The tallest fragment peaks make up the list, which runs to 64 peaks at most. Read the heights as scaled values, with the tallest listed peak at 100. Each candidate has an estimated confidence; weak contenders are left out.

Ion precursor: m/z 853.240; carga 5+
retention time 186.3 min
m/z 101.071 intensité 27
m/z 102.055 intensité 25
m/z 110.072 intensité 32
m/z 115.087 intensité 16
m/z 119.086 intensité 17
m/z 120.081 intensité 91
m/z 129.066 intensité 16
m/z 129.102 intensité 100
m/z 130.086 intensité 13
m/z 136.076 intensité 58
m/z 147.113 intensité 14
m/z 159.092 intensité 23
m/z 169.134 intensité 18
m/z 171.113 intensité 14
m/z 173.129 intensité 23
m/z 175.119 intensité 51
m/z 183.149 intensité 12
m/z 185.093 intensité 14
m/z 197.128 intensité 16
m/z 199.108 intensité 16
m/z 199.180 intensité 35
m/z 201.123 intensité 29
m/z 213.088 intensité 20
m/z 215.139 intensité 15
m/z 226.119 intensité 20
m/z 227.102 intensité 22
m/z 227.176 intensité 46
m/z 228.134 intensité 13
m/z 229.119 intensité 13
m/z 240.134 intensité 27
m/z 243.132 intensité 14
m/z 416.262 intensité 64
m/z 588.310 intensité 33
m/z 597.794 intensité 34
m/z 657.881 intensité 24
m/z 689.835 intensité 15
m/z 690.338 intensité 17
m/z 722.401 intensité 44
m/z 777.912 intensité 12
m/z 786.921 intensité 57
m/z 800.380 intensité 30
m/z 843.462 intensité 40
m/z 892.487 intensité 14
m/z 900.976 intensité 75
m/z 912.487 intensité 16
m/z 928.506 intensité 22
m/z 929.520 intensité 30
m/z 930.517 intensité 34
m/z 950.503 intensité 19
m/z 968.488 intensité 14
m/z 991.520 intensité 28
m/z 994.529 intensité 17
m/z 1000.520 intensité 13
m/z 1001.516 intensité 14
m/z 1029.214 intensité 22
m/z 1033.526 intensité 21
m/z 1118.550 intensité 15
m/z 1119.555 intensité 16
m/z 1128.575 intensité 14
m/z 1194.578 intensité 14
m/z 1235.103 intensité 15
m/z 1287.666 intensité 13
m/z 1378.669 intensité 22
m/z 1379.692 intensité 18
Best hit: (carb)-QKTGTAEMSSILEERILGADTSVDLEETGRVLSIGDGIAR as its M+1 isotope
Certainty: 90%
Modified residues: carbamylation on the N-terminus | Elemental formula: C177H302N52O67S | Precursor neutral mass: 4261.164 Da (M+1 peak) | Order not fixed by the main ion series: Q1-T3, G4-S22, T28-I34, G35-D36, G37-A39
Fragment annotation:
m/z 101.071 intensité 27 immonium Q
m/z 102.055 intensité 25 immonium E
m/z 110.072 intensité 32 ?
m/z 115.087 intensité 16 ?
m/z 119.086 intensité 17 ?
m/z 120.081 intensité 91 ?
m/z 129.066 intensité 16 ?
m/z 129.102 intensité 100 ?
m/z 130.086 intensité 13 ?
m/z 136.076 intensité 58 ?
m/z 147.113 intensité 14 ?
m/z 159.092 intensité 23 ?
m/z 169.134 intensité 18 ?
m/z 171.113 intensité 14 ?
m/z 173.129 intensité 23 ?
m/z 175.119 intensité 51 y1
m/z 183.149 intensité 12 ?
m/z 185.093 intensité 14 ?
m/z 197.128 intensité 16 ?
m/z 199.108 intensité 16 ?
m/z 199.180 intensité 35 ?
m/z 201.123 intensité 29 ?
m/z 213.088 intensité 20 ?
m/z 215.139 intensité 15 ?
m/z 226.119 intensité 20 ?
m/z 227.102 intensité 22 ?
m/z 227.176 intensité 46 ?
m/z 228.134 intensité 13 ?
m/z 229.119 intensité 13 ?
m/z 240.134 intensité 27 ?
m/z 243.132 intensité 14 ?
m/z 416.262 intensité 64 y4
m/z 588.310 intensité 33 y6
m/z 597.794 intensité 34 ?
m/z 657.881 intensité 24 y13++
m/z 689.835 intensité 15 ?
m/z 690.338 intensité 17 ?
m/z 722.401 intensité 44 y14++
m/z 777.912 intensité 12 y15-H2O++
m/z 786.921 intensité 57 y15++
m/z 800.380 intensité 30 ?
m/z 843.462 intensité 40 y16++
m/z 892.487 intensité 14 ?
m/z 900.976 intensité 75 y17++
m/z 912.487 intensité 16 ?
m/z 928.506 intensité 22 ?
m/z 929.520 intensité 30 ?
m/z 930.517 intensité 34 ?
m/z 950.503 intensité 19 y18++
m/z 968.488 intensité 14 ?
m/z 991.520 intensité 28 ?
m/z 994.529 intensité 17 ?
m/z 1000.520 intensité 13 ?
m/z 1001.516 intensité 14 ?
m/z 1029.214 intensité 22 ?
m/z 1033.526 intensité 21 ?
m/z 1118.550 intensité 15 ?
m/z 1119.555 intensité 16 ?
m/z 1128.575 intensité 14 y22-H2O++
m/z 1194.578 intensité 14 ?
m/z 1235.103 intensité 15 ?
m/z 1287.666 intensité 13 y37+++
m/z 1378.669 intensité 22 ?
m/z 1379.692 intensité 18 ?

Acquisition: Sample origin: Homo sapiens. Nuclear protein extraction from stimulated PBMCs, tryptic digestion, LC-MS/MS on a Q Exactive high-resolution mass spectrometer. The sample: material: peripheral blood mononuclear cells; treatment: inflammatory stimulation; extract: nuclear proteins; method: Q Exactive LC-MS/MS. The method of fragmentation was HCD.